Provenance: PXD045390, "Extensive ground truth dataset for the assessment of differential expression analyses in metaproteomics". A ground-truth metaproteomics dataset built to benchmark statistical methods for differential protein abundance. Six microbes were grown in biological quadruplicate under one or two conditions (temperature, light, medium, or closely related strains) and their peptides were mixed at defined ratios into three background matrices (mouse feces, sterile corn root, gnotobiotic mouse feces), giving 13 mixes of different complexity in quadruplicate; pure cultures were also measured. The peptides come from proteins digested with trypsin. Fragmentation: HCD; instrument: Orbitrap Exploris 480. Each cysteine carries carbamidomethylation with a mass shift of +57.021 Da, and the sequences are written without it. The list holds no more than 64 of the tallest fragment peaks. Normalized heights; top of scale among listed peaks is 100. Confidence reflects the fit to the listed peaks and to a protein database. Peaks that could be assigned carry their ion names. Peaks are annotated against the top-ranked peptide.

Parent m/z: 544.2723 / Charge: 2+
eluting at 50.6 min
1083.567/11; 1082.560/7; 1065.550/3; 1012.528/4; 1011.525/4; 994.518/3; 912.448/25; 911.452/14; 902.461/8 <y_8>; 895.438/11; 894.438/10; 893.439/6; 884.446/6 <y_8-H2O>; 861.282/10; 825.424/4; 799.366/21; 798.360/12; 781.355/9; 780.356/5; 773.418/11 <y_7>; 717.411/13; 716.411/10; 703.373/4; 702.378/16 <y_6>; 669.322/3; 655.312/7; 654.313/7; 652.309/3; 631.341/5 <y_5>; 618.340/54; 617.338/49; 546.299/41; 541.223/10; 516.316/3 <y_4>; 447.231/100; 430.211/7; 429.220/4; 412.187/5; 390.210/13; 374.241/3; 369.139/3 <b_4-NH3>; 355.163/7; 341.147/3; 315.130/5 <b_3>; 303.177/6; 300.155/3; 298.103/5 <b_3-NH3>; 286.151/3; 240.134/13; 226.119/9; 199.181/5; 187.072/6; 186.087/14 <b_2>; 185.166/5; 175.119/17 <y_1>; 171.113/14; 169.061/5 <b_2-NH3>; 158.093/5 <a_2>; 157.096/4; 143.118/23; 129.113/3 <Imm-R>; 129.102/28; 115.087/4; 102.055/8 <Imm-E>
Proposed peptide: ANEAADELVR
How sure: highly likely
Mass error: -0.5 ppm
Intensity explained: 15%
Backbone bonds with an ion: 6 of 9
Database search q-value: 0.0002
Observed mass: 1086.530 Da
Further peaks fit a co-eluting peptide: EKPQEGEIVAVGSGAR, 3+, precursor 542.95. Ions: 303.177 y_3 | 390.210 y_4 | 447.231 y_5 | 546.299 y_6 | 617.338 y_7 | 669.322 b_6 | 798.360 b_7 | 911.452 b_8